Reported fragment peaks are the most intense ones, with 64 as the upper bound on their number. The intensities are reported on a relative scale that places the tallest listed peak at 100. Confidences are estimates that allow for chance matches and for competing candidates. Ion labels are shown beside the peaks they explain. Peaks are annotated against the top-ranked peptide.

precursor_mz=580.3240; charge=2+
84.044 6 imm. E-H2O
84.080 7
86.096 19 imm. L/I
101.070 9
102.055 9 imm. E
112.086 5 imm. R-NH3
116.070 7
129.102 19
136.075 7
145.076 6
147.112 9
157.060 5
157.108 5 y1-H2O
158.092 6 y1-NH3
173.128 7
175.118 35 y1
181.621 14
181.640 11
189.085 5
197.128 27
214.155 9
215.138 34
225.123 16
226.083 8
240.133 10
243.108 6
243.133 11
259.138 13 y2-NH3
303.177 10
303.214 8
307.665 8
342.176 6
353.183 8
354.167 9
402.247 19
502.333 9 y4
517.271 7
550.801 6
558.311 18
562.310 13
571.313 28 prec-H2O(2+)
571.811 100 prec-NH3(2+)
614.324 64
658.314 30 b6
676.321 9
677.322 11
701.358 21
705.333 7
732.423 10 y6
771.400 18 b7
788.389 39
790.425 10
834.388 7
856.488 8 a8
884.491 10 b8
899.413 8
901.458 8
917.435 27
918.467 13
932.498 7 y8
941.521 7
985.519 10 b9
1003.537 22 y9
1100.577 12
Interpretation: RAAETELLTR
Estimated confidence: 99%
Modifications: none
Elemental formula: C48H86N16O17
Monoisotopic mass: 1158.6357 Da
Mass error: -1.9 ppm
Explained intensity: 38%
Backbone bonds with an ion: 7 of 9
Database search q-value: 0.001
Observed mass: 1158.633 Da
Residues the ladder does not order: A3-E4, T5-E6

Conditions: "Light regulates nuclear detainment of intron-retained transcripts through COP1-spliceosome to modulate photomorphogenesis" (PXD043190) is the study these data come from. Species: Arabidopsis thaliana. Sample details: genotype: DCS2 overexpression (YFP tag); treatment: immunoprecipitation bait DCS2 (YFP tag). Proteins were proteolysed with trypsin. Instrument: Orbitrap Fusion (fragmentation by HCD).